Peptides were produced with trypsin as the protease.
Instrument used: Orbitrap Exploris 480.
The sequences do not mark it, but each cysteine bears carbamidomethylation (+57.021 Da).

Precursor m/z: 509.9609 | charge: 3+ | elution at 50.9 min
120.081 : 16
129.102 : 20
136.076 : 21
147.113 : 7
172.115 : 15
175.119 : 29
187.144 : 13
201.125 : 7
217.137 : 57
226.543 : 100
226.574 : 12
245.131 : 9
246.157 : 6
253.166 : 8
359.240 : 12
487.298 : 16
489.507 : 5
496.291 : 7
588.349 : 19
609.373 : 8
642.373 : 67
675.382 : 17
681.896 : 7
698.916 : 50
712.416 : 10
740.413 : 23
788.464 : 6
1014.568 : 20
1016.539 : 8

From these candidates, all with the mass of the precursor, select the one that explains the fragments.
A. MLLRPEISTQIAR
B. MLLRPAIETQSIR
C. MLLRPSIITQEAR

Answer: A
Ion matches (b and y): 12 for A, 5 for B and 6 for C.

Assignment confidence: 99%
Fragment annotation: {"y1": 175.119, "internal-IS": 201.125, "a2": 217.137, "b2": 245.131, "y2": 246.157, "y3": 359.240, "y4": 487.298, "internal-LRPE": 496.291, "y5": 588.349, "y11²⁺": 642.373, "y6": 675.382, "y12²⁺": 698.916, "a6": 712.416, "b6": 740.413, "y7": 788.464, "y9": 1014.568}